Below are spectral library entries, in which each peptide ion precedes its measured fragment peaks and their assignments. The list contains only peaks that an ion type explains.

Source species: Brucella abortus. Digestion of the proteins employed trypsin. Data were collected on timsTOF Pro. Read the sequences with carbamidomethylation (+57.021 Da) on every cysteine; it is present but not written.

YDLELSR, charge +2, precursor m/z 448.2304
201.124 1 LS internal
245.126 2 y2-NH3
251.099 2 a2
279.099 10 b2
358.207 3 y3-NH3
375.234 27 y3
443.247 2 LELS internal
487.250 5 y4-NH3
493.227 2 a4
504.278 47 y4
521.224 3 b4
599.346 3 y5-H2O
617.362 84 y5
714.378 5 y6-H2O
732.390 100 y6
Estimated confidence: 0.99

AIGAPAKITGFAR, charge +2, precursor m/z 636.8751
242.150 10 b3
285.194 3 a4
313.184 6 b4
516.301 4 y10²⁺
535.804 4 y11-H2O²⁺
551.287 13 y5
609.372 4 b7
628.363 5 precursor-NH3²⁺
664.381 9 y6
722.463 5 b8
792.468 3 y7
863.510 10 y8
943.540 3 y9-NH3
960.563 100 y9
1027.586 2 b11
1088.620 5 y11
Estimated confidence: 0.99

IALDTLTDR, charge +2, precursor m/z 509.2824
298.208 3 b3
374.167 5 y3-NH3
391.199 12 y3
408.216 2 y7-H2O²⁺
413.244 3 b4
500.778 4 precursor-NH3²⁺
504.275 16 y4
587.313 4 y5-H2O
605.325 33 y5
702.347 6 y6-H2O
720.352 100 y6
815.434 5 y7-H2O
833.435 61 y7
886.469 2 y8-H2O
904.474 47 y8
Estimated confidence: 0.99